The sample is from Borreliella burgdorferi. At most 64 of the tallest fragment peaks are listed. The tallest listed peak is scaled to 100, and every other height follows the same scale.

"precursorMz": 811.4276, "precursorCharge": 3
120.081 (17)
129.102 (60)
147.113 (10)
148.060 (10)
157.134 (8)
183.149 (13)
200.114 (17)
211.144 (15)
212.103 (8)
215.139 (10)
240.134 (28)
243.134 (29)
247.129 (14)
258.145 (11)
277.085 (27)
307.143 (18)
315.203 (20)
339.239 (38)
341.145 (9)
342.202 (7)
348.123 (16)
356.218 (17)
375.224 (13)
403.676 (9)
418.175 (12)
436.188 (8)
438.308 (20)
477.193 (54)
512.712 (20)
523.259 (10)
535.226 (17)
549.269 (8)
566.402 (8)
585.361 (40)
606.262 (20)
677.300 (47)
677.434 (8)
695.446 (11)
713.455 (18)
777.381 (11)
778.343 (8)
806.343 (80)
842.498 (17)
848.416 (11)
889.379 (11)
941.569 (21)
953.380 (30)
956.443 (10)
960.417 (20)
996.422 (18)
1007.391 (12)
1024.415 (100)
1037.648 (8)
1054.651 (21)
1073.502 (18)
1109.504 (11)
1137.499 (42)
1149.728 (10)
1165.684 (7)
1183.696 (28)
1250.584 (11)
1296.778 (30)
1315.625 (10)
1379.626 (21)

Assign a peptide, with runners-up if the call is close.
#1 (+42.01)-RYGDAAEM(+15.99)AILELVEKPLKVE: 99%

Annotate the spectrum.
148.060 y1; 247.129 y2; 375.224 y3; 585.361 y5; 695.446 y6-H2O; 713.455 y6; 842.498 y7; 941.569 y8; 1054.651 y9; 1165.684 y10-H2O; 1183.696 y10; 1296.778 y11

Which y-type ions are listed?
y1, y2, y3, y5, y6, y7, y8, y9, y10 and y11.

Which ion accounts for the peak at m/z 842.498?
mz=842.498; ion=y7; description=the last 7 residues (EKPLKVE), charge 1+